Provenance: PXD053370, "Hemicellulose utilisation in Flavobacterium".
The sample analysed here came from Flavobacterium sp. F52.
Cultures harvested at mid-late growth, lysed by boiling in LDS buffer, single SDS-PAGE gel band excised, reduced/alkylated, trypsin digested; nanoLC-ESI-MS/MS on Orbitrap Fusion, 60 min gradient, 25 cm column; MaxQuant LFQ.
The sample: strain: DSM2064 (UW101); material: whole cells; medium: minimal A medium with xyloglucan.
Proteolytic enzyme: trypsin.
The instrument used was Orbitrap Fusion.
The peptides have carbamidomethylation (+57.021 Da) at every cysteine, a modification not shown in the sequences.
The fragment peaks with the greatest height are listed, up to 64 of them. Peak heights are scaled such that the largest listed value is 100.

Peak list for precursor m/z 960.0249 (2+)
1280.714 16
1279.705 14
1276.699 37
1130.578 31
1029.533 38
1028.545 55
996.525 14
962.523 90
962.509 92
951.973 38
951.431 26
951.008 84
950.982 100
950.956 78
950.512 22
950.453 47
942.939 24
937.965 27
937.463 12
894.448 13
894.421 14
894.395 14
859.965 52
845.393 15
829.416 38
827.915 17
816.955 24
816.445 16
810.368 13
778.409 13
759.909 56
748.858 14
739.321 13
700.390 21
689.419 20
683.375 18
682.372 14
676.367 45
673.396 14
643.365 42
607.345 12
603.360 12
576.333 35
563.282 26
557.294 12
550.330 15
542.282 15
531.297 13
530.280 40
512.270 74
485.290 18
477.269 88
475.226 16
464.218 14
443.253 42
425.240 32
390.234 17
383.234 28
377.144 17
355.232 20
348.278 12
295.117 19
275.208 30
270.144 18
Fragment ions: 270.14 b3-H2O, 275.21 y2, 383.23 b4-H2O, 390.23 y3, 477.27 y4, 512.27 b5-H2O, 530.28 b5, 576.33 y5, 643.37 b6, 682.37 b7-H2O, 689.42 y6, 700.39 b7, 759.91 y14++, 816.45 y15++, 859.97 y16++, 951.01 precursor-H2O++, 996.53 b10, 1276.70 y12
Sequences that fit:
#1 SLSLELGPQASFLVSN[Deamidated]KK - 99%
Elemental formula: C86H143N21O28 | Monoisotopic mass: 1918.0411 Da | Precursor error: -3.1 ppm | Backbone bonds with an ion: 12 of 17 | From protein: Outer membrane protein beta-barrel domain-containing protein (BB050_02377, A0AAC9D0F6) | Observed mass: 1918.035 Da | Order not fixed by the main ion series: S1-L2, P8-A10, S11-F12